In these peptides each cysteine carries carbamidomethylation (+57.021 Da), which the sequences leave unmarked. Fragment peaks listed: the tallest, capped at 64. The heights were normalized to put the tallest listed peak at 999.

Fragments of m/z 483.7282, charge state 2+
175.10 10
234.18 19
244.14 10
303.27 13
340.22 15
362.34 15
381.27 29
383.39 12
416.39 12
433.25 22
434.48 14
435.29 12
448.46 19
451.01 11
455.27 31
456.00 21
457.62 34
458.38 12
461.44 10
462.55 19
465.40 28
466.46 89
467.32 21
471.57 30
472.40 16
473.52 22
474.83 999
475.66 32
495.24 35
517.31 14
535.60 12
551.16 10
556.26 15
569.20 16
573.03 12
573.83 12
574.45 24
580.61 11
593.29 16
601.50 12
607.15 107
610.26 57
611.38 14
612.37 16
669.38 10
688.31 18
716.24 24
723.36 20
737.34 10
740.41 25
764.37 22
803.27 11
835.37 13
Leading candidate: QDLDNFSK
Assignment confidence: confident
PTMs: none
Theoretical neutral mass: 965.4454 Da
Error: -3.7 ppm
Bond coverage: 3 of 7
Peak identities: y3 381.27; b4-NH3 455.27; prec-H2O(2+) 474.83; y4 495.24; y5 610.26; y5 13C 611.38; b6-NH3 716.24

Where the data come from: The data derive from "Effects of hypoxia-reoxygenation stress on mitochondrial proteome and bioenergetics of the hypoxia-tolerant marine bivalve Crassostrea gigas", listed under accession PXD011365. Sampled organism(s): Magallana gigas. The sample: material: gill mitochondria; extract: phosphoprotein-enriched mitochondrial proteins. The enzyme used for digestion was trypsin. Expect fragment mass errors of up to 0.5 m/z.